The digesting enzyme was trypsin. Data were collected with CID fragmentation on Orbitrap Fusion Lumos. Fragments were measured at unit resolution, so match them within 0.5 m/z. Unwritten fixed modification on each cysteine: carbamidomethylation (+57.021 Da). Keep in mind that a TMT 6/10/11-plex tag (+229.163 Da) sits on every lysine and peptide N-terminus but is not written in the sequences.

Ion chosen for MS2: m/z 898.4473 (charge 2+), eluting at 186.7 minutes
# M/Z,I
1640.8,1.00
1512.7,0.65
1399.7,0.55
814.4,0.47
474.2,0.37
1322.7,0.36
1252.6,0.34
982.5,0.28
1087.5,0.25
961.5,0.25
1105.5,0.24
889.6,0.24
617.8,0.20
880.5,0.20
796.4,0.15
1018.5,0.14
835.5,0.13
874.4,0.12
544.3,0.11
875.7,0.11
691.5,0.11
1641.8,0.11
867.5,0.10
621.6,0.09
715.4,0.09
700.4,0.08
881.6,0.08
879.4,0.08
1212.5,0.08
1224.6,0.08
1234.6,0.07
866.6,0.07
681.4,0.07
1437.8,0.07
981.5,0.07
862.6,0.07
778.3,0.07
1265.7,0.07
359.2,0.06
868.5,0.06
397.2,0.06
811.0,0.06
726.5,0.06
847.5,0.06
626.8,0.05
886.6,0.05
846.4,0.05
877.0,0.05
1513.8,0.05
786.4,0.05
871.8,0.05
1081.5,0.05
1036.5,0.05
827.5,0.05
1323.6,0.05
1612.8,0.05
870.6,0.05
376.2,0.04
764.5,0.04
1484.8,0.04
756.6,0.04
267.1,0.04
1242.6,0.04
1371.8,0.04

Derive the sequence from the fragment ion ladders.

Precursor m/z 898.4473 at 2+ works out to 1794.880 Da neutral mass.

y series, read from the C-terminus, starting from water plus a proton (19.018):
y 397.2: +378.2 = residues left unassigned
y 544.3: +147.1 = F
y 691.5: +147.2 = F
y 778.3: +86.8 = S
y 835.5: +57.2 = G
y 982.5: +147.0 = F
y 1081.5: +99.0 = V
y 1265.7: +184.2 = a mass that would fit A + L/I, or P + S
y 1322.7: +57.0 = G
y 1437.8: +115.1 = D
Gap between the last y ion and the whole peptide (MH+): 358.1 = E with the terminal +229.16

b series, reading in from the N-terminus, initial value a proton (1.007):
b1 359.2: +358.2 = E with the terminal +229.16
b2 474.2: +115.0 = D
b 715.4: +241.2 = a mass that would fit L/I + Q
b 814.4: +99.0 = V
b 961.5: +147.1 = F
b 1018.5: +57.0 = G
b 1105.5: +87.0 = S
b 1252.6: +147.1 = F
b 1399.7: +147.1 = F
b 1512.7: +113.0 = L/I
b 1640.8: +128.1 = Q
Step from the last b ion to MH+ less water: 137.1 = H

Sequence with mass gaps: EDG[184.2 Da]VFGSFFLQH. L = Leu or Ile.

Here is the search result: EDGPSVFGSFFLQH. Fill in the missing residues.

- PS: calculated 184.085, observed 184.2
Its calculated mass is 1794.878 Da, and the precursor gives 1794.880.

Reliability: 0.99
Matched peaks: 267.1 = y2-NH3; 359.2 = b1; 397.2 = y3; 474.2 = b2; 544.3 = y4; 691.5 = y5; 715.4 = b5; 778.3 = y6; 786.4 = a6; 796.4 = b6-H2O; 814.4 = b6; 835.5 = y7; 889.6 = precursor-H2O^2+; 961.5 = b7; 982.5 = y8; 1018.5 = b8; 1081.5 = y9; 1087.5 = b9-H2O; 1105.5 = b9; 1224.6 = a10; 1234.6 = b10-H2O; 1252.6 = b10; 1265.7 = y11; 1322.7 = y12; 1323.6 = y12 13C; 1371.8 = a11; 1399.7 = b11; 1437.8 = y13; 1484.8 = a12; 1512.7 = b12; 1513.8 = b12 13C; 1612.8 = a13; 1640.8 = b13; 1641.8 = b13 13C